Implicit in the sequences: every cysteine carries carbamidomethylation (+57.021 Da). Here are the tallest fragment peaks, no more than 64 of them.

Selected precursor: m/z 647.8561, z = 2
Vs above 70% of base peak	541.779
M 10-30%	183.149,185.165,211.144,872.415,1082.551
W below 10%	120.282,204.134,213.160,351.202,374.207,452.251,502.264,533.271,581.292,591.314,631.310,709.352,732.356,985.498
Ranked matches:
1. LVPIYQETFGK [99%]
Chemical formula: C62H95N13O17 | Calculated mass: 1293.6969 Da | Mass error: +0.6 ppm | Explained intensity: 100% | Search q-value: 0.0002 | Organism: Schizosaccharomyces pombe | Measured neutral mass: 1293.698 Da
What each peak is: 541.779 = y9++, 872.415 = y7, 1082.551 = y9, 185.165 = a2, 183.149 = internal PI-CO, 211.144 = internal PI, 213.160 = b2, 985.498 = y8, 709.352 = y6, 581.292 = y5, 204.134 = y2, 374.207 = internal PIY, 452.251 = y4, 631.310 = internal PIYQE, 533.271 = y9-NH3++, 591.314 = y10++, 732.356 = internal PIYQET, 502.264 = internal PIYQ, 351.202 = y3

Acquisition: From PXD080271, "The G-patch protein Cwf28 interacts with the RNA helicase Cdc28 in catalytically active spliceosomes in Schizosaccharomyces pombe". This sample is of Schizosaccharomyces pombe origin. The sample: strain: h- cwf28-TAP::KanMX4; genotype: Cwf28 C-terminally TAP-tagged; material: tandem affinity purification eluate from cells; treatment: bait: Cwf28-TAP; medium: YE + 5S, 32 °C; extract: tandem affinity purification, tryptic digest. The protease used was trypsin. Peptides were fragmented with HCD and the spectra were recorded on LTQ Orbitrap Elite.